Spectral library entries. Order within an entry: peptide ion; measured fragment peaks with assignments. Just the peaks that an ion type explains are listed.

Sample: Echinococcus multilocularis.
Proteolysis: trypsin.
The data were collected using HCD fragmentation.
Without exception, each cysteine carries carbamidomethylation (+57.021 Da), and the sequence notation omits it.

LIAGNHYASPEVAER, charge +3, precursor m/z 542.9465
136.076 6 Imm-Y
175.119 31 y1
199.107 6 internal-PE-CO
199.180 100 a2
227.102 6 internal-PE
227.174 21 b2
252.109 4 internal-NH
273.134 9 internal-HY-CO
301.130 8 internal-HY
304.162 6 y2
309.133 10 internal-GNH
375.198 15 y3
380.169 22 internal-AGNH
474.268 20 y4
579.780 8 y10^2
603.311 13 y5
692.321 6 y13-NH3^2
700.365 38 y6
700.826 18 y13^2
787.390 31 y7
858.431 69 y8
1021.492 48 y9
1158.567 5 y10
Estimated confidence: confident, 99%